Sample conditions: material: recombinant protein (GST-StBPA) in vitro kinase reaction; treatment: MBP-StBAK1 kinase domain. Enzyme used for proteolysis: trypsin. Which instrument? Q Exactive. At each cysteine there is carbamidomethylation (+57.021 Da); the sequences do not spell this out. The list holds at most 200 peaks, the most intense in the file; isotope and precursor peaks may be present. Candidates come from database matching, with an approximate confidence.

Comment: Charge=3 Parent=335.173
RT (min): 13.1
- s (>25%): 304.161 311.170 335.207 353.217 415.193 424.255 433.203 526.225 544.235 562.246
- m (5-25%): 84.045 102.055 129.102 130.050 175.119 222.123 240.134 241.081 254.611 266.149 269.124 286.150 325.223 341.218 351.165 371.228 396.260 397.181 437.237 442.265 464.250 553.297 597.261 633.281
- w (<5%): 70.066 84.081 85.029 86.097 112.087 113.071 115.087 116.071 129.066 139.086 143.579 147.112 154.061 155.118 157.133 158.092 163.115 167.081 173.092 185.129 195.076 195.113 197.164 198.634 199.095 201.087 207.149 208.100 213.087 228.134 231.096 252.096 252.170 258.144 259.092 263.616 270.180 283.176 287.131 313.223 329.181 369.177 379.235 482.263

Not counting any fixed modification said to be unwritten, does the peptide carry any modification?
None to report.

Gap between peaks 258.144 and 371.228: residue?
Measured gap 113.084 versus residue mass 113.084: a match to leucine or isoleucine (L/I).

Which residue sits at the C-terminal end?
That is arginine (R).

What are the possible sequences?
EKLAEEER [secure]

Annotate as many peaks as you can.
  84.045 E-H2O immonium
  84.081 K-NH3 immonium
  86.097 L/I immonium
  102.055 a1
  112.087 R-NH3 immonium
  143.579 y2-H2O^2
  157.133 LA-CO internal
  158.092 y1-NH3
  173.092 AE-CO internal
  175.119 y1
  185.129 LA internal
  201.087 AE internal
  208.100 y3-H2O^2
  231.096 EE-CO internal
  240.134 b2-H2O
  241.081 EE-H2O internal
  258.144 b2
  259.092 EE internal
  286.150 y2-H2O
  287.131 y2-NH3
  304.161 y2
  313.223 KLA internal
  353.217 b3-H2O
  371.228 b3
  415.193 y3-H2O
  424.255 b4-H2O
  433.203 y3
  442.265 b4
  544.235 y4-H2O
  553.297 b5-H2O
  562.246 y4
  633.281 y5

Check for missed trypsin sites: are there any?
1 found, after K2.

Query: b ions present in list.
b2, b3 and b4.

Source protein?
RRM domain-containing protein (KY290_030264, A0ABQ7UN42), residues 234 to 241; it is shared, with other genes numbering 1.